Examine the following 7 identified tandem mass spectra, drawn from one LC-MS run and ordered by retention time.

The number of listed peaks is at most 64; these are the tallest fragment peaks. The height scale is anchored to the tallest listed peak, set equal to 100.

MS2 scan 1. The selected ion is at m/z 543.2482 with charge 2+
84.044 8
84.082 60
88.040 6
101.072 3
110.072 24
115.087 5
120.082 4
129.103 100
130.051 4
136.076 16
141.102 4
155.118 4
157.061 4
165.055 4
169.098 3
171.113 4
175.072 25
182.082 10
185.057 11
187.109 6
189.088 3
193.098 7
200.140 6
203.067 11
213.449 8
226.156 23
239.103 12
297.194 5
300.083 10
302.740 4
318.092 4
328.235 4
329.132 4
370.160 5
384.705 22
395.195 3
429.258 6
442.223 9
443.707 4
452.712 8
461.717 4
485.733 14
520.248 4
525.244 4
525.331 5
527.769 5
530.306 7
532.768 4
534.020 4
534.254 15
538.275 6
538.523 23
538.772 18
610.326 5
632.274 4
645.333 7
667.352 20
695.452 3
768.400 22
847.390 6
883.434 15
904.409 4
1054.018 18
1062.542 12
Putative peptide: DSDTGRSKGY
How sure: 99%
Mass error: +3.1 ppm; Backbone bonds with an ion: 8 of 9; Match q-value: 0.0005; Source protein: Probable RNA-binding protein 23 (RBM23, Q86U06); Position in protein: 297-306; Residues the ladder does not order: S7-K8
Assigned peaks: [(84.082, "immonium K-NH3"), (175.072, "a2"), (384.705, "y7++"), (768.400, "y7"), (667.352, "y6"), (136.076, "immonium Y"), (883.434, "y8"), (485.733, "y9++"), (239.103, "y2"), (203.067, "b2"), (185.057, "b2-H2O"), (300.083, "b3-H2O"), (182.082, "y1"), (442.223, "y8++"), (452.712, "b9++"), (88.040, "a1"), (847.390, "b8"), (429.258, "int. GRSK"), (610.326, "y5"), (443.707, "b9-H2O++"), (632.274, "b6"), (904.409, "b9"), (318.092, "b3")]

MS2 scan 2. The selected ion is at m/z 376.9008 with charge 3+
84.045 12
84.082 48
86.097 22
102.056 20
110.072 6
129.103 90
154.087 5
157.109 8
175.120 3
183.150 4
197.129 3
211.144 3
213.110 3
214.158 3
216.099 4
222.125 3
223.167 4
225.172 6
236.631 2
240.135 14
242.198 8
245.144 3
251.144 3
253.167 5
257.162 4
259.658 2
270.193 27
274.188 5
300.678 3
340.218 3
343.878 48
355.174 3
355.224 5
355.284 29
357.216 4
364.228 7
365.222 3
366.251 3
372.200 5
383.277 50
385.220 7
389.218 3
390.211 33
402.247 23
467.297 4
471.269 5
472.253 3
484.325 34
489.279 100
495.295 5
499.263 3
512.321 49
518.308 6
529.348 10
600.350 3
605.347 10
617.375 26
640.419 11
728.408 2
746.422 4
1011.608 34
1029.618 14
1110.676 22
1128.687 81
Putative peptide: RLLEKSQRV
How sure: 99%
Mass error: +2.7 ppm; Backbone bonds with an ion: 7 of 8; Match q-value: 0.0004; Source protein: DNA-directed RNA polymerase III subunit RPC3 (POLR3C, Q9BUI4); Position in protein: 459-467; Residues the ladder does not order: R1-L2
Assigned peaks: [(489.279, "y4"), (1128.687, "parent"), (383.277, "b3"), (512.321, "b4"), (84.082, "immonium K-NH3"), (484.325, "a4"), (1011.608, "b8"), (355.284, "a3"), (270.193, "b2"), (617.375, "y5"), (402.247, "y3"), (86.097, "immonium L/I"), (102.056, "immonium E"), (84.045, "immonium E-H2O"), (640.419, "b5"), (242.198, "a2"), (385.220, "y3-NH3"), (364.228, "b6++"), (274.188, "y2"), (355.224, "b6-H2O++"), (495.295, "b4-NH3"), (471.269, "y4-H2O"), (372.200, "int. SQR"), (253.167, "b2-NH3"), (216.099, "int. SQ"), (746.422, "y6"), (257.162, "y2-NH3"), (366.251, "b3-NH3"), (600.350, "y5-NH3"), (472.253, "y4-NH3"), (300.678, "y5-NH3++"), (245.144, "y4++"), (728.408, "y6-H2O"), (236.631, "y4-NH3++")]

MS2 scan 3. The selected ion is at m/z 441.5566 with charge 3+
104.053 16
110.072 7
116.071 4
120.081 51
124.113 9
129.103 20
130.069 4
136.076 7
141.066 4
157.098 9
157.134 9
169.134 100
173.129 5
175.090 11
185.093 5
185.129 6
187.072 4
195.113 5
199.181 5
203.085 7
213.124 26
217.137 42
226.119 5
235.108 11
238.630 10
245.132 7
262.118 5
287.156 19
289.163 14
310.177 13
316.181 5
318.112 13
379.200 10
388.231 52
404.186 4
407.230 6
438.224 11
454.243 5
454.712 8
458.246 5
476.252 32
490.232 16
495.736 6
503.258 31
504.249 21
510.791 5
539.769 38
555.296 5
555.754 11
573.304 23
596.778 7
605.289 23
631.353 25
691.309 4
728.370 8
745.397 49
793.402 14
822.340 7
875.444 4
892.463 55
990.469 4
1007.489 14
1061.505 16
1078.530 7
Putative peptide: LMADFNKDNRV
How sure: 99%
Mass error: +2.3 ppm; Backbone bonds with an ion: 8 of 10; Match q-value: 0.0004; Source protein: Divergent protein kinase domain 1B (DIPK1B, Q5VUD6); Position in protein: 179-189; Residues the ladder does not order: N9-V11
Assigned peaks: [(892.463, "y7"), (388.231, "y3"), (120.081, "immonium F"), (745.397, "y6"), (217.137, "a2"), (539.769, "y9++"), (503.258, "y4"), (631.353, "y5"), (605.289, "y10++"), (504.249, "y8++"), (1061.505, "y9-NH3"), (104.053, "immonium M"), (1007.489, "y8"), (318.112, "int. MAD"), (175.090, "int. MA-CO"), (438.224, "y7-NH3++"), (728.370, "y6-NH3"), (1078.530, "y9"), (596.778, "y10-NH3++"), (203.085, "int. MA"), (245.132, "b2"), (495.736, "y8-NH3++"), (316.181, "y5++"), (262.118, "int. FN"), (187.072, "int. AD"), (875.444, "y7-NH3"), (990.469, "y8-NH3")]

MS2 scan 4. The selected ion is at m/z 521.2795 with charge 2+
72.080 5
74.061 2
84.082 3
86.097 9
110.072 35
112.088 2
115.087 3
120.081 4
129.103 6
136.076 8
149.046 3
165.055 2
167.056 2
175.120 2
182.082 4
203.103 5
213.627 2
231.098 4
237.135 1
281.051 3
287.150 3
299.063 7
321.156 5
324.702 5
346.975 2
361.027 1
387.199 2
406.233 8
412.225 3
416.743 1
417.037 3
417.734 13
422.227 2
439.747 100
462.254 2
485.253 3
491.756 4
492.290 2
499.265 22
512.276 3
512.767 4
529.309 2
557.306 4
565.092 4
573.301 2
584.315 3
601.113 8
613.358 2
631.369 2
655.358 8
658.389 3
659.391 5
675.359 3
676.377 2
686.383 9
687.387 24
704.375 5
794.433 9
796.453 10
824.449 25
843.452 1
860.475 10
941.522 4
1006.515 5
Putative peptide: TERAVFRY
How sure: 99%
Mass error: +4.0 ppm; Backbone bonds with an ion: 6 of 7; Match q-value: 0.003; Source protein: Vacuolar protein sorting-associated protein 18 homolog (VPS18, Q9P253); Position in protein: 382-389; Residues the ladder does not order: T1-E2
Assigned peaks: [(860.475, "b7"), (794.433, "y6-NH3"), (655.358, "y5"), (406.233, "y6++"), (136.076, "immonium Y"), (321.156, "y2-NH3"), (203.103, "a2"), (72.080, "immonium V"), (704.375, "b6"), (182.082, "y1"), (512.767, "parent-NH3++"), (120.081, "immonium F"), (557.306, "b5"), (231.098, "b2"), (584.315, "y4"), (512.276, "parent-H2O++"), (485.253, "y3"), (422.227, "b7-NH3++"), (74.061, "a1"), (387.199, "b3"), (529.309, "a5"), (676.377, "a6"), (112.088, "immonium R-NH3"), (843.452, "b7-NH3")]

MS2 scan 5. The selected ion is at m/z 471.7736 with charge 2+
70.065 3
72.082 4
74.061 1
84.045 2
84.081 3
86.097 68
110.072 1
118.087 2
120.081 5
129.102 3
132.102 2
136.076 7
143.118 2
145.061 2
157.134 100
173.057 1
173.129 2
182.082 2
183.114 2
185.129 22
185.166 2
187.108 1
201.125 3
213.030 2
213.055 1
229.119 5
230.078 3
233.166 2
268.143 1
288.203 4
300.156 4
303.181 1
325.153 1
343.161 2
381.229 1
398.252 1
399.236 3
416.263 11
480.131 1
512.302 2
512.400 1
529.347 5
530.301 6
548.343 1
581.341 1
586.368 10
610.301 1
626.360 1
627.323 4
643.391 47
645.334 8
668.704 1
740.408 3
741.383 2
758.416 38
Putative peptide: ALDGGLQRL
How sure: 99%
Mass error: +3.4 ppm; Backbone bonds with an ion: 7 of 8; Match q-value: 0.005; Source protein: Partitioning defective 6 homolog gamma (PARD6G, Q9BYG4); Position in protein: 340-348; Residues the ladder does not order: A1-L2
Assigned peaks: [(157.134, "a2"), (86.097, "immonium L/I"), (643.391, "y6"), (758.416, "y7"), (185.129, "b2"), (416.263, "y3"), (586.368, "y5"), (229.119, "int. LD"), (529.347, "y4"), (288.203, "y2"), (300.156, "b3"), (230.078, "int. DGG"), (201.125, "int. LD-CO"), (740.408, "y7-H2O"), (399.236, "y3-NH3"), (132.102, "y1"), (343.161, "int. LDGG"), (84.045, "immonium Q-NH3"), (145.061, "int. DG-CO"), (173.057, "int. DG"), (626.360, "y6-NH3"), (398.252, "y3-H2O")]

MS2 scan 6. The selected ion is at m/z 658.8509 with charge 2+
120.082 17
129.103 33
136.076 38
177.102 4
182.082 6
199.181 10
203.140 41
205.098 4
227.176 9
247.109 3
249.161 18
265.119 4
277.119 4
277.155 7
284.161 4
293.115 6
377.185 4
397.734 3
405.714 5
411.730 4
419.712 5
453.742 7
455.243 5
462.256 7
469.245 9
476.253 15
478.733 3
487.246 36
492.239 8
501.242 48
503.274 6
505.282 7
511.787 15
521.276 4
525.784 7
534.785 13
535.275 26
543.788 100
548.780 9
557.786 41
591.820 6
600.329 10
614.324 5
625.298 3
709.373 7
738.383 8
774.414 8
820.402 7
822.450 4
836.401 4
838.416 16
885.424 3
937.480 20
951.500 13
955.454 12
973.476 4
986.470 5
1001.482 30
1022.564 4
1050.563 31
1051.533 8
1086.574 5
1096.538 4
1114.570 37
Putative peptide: KTM(+15.99)KGFEYILA
How sure: 99%
Mass error: +2.0 ppm; Backbone bonds with an ion: 7 of 10; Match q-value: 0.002; Source protein: PRELI domain-containing protein 1, mitochondrial (PRELID1, Q9Y255); Position in protein: 157-167; Residues the ladder does not order: K1-M3, G5-F6
Assigned peaks: [(501.242, "b8++"), (557.786, "b9++"), (203.140, "y2"), (136.076, "immonium Y"), (1114.570, "b9"), (1050.563, "b9-CH4SO"), (1001.482, "b8"), (535.275, "y9-H2O++"), (937.480, "b8-CH4SO"), (249.161, "int. YI-CO"), (120.082, "immonium F"), (838.416, "b7"), (199.181, "int. IL-CO"), (548.780, "b9-H2O++"), (227.176, "int. IL"), (492.239, "b8-H2O++"), (774.414, "b7-CH4SO"), (820.402, "b7-H2O"), (277.155, "int. YI"), (505.282, "b4"), (709.373, "b6"), (293.115, "int. EY"), (419.712, "b7++"), (614.324, "b10++"), (1086.574, "a9"), (377.185, "b3"), (177.102, "int. GF-CO"), (277.119, "int. FE"), (265.119, "int. EY-CO"), (205.098, "int. GF")]

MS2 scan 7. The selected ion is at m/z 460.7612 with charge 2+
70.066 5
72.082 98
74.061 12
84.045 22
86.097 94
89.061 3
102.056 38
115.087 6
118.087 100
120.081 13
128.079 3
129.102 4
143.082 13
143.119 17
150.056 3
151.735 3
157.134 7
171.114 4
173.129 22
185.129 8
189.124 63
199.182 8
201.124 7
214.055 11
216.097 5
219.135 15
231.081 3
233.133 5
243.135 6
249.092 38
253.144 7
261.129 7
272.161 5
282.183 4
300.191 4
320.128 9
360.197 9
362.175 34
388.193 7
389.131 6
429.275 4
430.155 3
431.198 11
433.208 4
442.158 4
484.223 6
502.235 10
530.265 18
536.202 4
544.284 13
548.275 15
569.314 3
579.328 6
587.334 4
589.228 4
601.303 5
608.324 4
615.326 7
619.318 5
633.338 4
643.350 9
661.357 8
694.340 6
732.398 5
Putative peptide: TM(+15.99)IVSLAAV
How sure: 99%
Mass error: +3.2 ppm; Backbone bonds with an ion: 6 of 8; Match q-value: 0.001; Source protein: ADP-ribosylation factor-like protein 6-interacting protein 1 (ARL6IP1, Q15041); Position in protein: 140-148; Residues the ladder does not order: T1-M2, V4-S5
Assigned peaks: [(118.087, "y1"), (72.082, "immonium V"), (86.097, "immonium L/I"), (189.124, "y2"), (249.092, "b2"), (362.175, "b3"), (173.129, "int. SL-CO"), (530.265, "b5-H2O"), (548.275, "b5"), (143.082, "int. AA"), (74.061, "a1"), (643.350, "b6-H2O"), (360.197, "int. M(+15.99)IV"), (661.357, "b6"), (185.129, "int. LA"), (261.129, "int. M(+15.99)I"), (201.124, "int. SL"), (157.134, "int. LA-CO"), (115.087, "int. AA-CO"), (732.398, "b7"), (272.161, "int. SLA"), (233.133, "int. M(+15.99)I-CO"), (282.183, "int. IVS-H2O"), (171.114, "y2-H2O"), (300.191, "int. IVS"), (231.081, "b2-H2O")]

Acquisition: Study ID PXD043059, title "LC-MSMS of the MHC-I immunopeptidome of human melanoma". The sample analysed here came from Homo sapiens. Sample conditions: extract: MHC class I immunoprecipitated peptides. Digestion protocol: none (no protease). These spectra were measured on orbitrap.